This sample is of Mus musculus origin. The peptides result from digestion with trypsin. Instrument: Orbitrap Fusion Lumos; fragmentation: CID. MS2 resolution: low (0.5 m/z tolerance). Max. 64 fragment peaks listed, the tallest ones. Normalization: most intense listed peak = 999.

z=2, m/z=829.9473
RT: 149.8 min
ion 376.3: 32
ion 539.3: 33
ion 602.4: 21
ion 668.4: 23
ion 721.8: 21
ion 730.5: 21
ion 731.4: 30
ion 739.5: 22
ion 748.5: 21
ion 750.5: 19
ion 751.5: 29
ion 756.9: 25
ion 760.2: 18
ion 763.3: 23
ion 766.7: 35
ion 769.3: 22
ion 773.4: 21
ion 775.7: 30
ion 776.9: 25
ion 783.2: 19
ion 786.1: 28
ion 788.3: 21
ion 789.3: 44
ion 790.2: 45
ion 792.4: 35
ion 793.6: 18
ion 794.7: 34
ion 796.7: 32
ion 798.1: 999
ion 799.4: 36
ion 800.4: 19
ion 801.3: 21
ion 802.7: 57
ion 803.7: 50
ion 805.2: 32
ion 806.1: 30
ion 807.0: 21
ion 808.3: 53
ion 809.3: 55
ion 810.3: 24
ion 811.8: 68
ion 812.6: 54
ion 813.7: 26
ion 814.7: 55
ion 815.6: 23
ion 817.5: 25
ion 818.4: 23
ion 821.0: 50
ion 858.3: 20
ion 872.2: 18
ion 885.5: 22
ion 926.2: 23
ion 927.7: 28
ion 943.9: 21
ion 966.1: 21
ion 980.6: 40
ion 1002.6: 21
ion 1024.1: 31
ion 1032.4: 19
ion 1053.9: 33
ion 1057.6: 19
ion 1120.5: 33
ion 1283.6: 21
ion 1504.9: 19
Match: (+229.16)-LQMELM(+15.99)EYK(+229.16)
Probability correct: 0.99
Other candidates: nothing close
Mods: a TMT 6/10/11-plex tag on the N-terminus, oxidation on M6 and a TMT 6/10/11-plex tag on K9
Bonds covered: 5 of 8
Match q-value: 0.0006
Residues whose order the peaks leave open: L1-M3, L5-M6
Assignments:
* 376.3 = y1
* 539.3 = y2
* 602.4 = b3
* 668.4 = y3
* 731.4 = b4
* 821.0 = precursor-H2O^2
* 1120.5 = b7
* 1283.6 = b8